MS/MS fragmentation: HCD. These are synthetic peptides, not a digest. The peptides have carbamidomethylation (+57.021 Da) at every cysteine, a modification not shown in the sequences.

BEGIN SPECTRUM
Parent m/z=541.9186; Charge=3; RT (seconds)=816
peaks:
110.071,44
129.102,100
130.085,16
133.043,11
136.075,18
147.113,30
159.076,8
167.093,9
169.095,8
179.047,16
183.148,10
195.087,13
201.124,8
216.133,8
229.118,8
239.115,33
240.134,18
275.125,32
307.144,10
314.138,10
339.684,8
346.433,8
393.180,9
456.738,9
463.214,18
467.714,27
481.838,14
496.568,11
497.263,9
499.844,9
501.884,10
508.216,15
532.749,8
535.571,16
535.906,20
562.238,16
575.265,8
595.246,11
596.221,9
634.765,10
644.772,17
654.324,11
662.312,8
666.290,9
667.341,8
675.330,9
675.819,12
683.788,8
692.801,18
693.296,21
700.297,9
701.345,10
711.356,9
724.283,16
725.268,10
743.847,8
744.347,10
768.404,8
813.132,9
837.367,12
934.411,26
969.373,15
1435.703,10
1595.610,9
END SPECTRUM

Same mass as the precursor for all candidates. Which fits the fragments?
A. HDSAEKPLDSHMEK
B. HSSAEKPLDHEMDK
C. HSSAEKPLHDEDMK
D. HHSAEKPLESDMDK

It's D: HHSAEKPLESDMDK. Per candidate, the matched b and y ions number 2 for A, 3 for B, 3 for C and 11 for D.

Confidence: 99%
Ion assignments: 129.102 (y1-H2O+), 110.071 (imm. H), 275.125 (b2+), 147.113 (y1+), 467.714 (y8++), 934.411 (y8+), 130.085 (y1-NH3+), 724.283 (y6+), 562.238 (b5+), 508.216 (y4+), 837.367 (y7+), 595.246 (y5+), 744.347 (y13++ 13C), 393.180 (y3+), 743.847 (y13++)